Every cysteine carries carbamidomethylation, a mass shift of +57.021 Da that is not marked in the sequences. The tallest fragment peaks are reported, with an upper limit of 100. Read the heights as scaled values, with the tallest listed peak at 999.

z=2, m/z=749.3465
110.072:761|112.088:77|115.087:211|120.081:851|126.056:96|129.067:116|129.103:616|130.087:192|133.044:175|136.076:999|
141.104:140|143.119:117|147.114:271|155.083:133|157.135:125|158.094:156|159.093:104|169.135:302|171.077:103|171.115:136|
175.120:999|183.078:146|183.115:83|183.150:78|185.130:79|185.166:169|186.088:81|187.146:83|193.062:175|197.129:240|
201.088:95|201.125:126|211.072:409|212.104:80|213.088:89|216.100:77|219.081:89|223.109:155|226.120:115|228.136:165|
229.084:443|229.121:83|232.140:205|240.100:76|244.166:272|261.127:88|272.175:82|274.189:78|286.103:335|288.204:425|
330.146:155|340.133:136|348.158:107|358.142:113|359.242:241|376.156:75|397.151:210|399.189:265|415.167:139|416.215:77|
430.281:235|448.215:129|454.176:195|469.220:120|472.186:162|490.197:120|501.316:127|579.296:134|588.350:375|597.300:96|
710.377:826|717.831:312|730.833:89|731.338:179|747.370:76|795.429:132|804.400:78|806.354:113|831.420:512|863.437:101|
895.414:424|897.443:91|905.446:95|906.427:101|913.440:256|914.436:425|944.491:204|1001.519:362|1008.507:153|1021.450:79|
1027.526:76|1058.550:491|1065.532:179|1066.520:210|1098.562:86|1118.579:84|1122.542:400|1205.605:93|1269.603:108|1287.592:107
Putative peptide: [+42.0106]-EGFGGLM[+15.9949]CSAAAIR
Conf.: 0.65
Lower-ranked matches: none of these, probability 0.35
Assigned peaks:
- imm. R-NH3, 112.088
- imm. F, 120.081
- imm. C(cam), 133.044
- y1-NH3, 158.094
- y1, 175.120
- a2, 201.088
- b2-H2O, 211.072
- internal GGL, 228.136
- b2, 229.084
- y2, 288.204
- a3, 348.158
- b3-H2O, 358.142
- y3, 359.242
- b3, 376.156
- b4-H2O, 415.167
- y8-CH4SO^2, 416.215
- y4, 430.281
- y8^2, 448.215
- b5-H2O, 472.186
- b5, 490.197
- y5, 501.316
- y6, 588.350
- y7-NH3, 731.338
- y8-CH4SO, 831.420
- y8, 895.414
- y10-CH4SO, 1001.519
- y9, 1008.507
- y11-CH4SO, 1058.550
- y10, 1065.532
- y11, 1122.542
- y12, 1269.603

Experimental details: Material from Homo sapiens was analysed. Sample details: material: integrin adhesion complexes from keratinocytes; time: 72 h culture; extract: DTBP-crosslinked integrin adhesion complex isolation, in-gel trypsin digestion. Digestion: trypsin. Instrument of acquisition: Q Exactive HF.